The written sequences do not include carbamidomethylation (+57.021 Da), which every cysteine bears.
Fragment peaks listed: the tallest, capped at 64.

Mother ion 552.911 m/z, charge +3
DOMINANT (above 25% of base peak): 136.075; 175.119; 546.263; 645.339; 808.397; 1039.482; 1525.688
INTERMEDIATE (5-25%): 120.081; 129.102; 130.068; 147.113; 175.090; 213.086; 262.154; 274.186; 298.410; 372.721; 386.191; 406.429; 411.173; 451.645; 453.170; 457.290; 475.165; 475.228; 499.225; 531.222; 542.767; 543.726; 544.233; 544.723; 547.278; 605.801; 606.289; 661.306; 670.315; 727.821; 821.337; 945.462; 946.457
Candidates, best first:
* MADEHQHYVAGNER (confidence 0.99)
Calculated mass: 1655.7111 Da
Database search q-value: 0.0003
Neutral mass: 1655.711 Da
Peak labels:
| m/z | ion |
|---|---|
| 136.075 | immonium Y |
| 175.090 | a2 |
| 175.119 | y1 |
| 475.228 | y4 |
| 546.263 | y5 |
| 605.801 | y10²⁺ |
| 645.339 | y6 |
| 661.306 | y11-H2O²⁺ |
| 670.315 | y11²⁺ |
| 727.821 | y12²⁺ |
| 808.397 | y7 |
| 945.462 | y8 |
| 946.457 | y8 13C |
| 1525.688 | y13 |

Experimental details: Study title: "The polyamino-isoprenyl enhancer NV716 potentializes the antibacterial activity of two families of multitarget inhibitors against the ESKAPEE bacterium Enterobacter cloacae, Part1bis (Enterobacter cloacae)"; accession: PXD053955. The sample was prepared from Enterobacter cloacae. Digestion was done with trypsin. Acquisition instrument: Q Exactive Plus. These are deconvoluted peaks, so an ion of higher charge, the precursor included, can appear at its 1+ m/z.